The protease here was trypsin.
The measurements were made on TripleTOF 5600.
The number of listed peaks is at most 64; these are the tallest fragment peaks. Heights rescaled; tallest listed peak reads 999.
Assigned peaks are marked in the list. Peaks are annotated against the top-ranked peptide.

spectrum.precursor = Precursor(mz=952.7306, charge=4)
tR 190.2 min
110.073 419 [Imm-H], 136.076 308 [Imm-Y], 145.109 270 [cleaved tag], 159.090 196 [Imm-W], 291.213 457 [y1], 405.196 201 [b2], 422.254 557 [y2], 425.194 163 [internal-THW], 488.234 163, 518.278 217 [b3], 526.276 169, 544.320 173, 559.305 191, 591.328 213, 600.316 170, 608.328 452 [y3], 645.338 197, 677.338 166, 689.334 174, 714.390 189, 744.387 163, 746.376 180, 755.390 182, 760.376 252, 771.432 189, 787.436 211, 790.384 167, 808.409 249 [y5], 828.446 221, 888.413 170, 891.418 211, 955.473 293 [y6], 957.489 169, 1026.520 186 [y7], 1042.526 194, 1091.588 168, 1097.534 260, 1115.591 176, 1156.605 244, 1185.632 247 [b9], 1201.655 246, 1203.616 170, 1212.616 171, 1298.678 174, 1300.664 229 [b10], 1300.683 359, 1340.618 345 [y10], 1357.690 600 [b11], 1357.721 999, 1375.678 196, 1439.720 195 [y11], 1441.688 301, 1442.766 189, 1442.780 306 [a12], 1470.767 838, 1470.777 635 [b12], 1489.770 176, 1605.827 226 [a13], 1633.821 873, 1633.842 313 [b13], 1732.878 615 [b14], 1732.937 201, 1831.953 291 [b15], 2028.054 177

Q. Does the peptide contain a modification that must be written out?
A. Yes, specifically an iTRAQ 4-plex tag on the N-terminus and an iTRAQ 4-plex tag on K30.

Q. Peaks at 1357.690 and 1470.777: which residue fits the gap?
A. That is a gap of 113.087, so it matches leucine or isoleucine (L/I) (residue mass 113.084).

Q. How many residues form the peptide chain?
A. The peptide is 30 residues long.

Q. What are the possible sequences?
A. (+144.10)-MEILRPVSDDGLYVVLTHWVDQAAFEAWMK(+144.10)
Est. probability: 0.99

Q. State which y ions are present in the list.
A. y1, y2, y3, y5, y6, y7, y10 and y11.

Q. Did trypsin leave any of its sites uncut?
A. None.